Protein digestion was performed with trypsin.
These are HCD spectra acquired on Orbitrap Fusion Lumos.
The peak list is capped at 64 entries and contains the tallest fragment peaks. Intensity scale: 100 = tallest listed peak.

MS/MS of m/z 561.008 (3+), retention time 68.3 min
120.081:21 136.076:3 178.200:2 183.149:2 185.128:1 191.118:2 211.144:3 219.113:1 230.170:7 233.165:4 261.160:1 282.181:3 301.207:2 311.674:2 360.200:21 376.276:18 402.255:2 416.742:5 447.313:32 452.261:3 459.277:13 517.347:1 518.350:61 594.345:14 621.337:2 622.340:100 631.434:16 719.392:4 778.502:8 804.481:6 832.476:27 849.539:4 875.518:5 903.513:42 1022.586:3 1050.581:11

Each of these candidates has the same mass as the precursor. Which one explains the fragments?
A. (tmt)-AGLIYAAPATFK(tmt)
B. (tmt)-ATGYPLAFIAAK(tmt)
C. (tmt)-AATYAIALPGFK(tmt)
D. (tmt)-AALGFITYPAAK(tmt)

B: (tmt)-ATGYPLAFIAAK(tmt). Matching the b and y ions to the spectrum gives 2 for A, 14 for B, 2 for C and 4 for D.

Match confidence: confident, 99%
Ion assignments:
120.08  F immonium
136.08  Y immonium
183.15  int. PL-CO
185.13  int. LA
191.12  int. AF-CO
211.14  int. PL
219.11  int. AF
230.17  whole tag
233.17  int. FI-CO
261.16  int. FI
282.18  int. PLA
301.21  b1
376.28  y1
402.26  b2
447.31  y2
459.28  b3
518.35  y3
594.35  a4
622.34  b4
631.43  y4
719.39  b5
778.50  y5
804.48  a6
832.48  b6
849.54  y6
875.52  a7
903.51  b7
1022.59  a8
1050.58  b8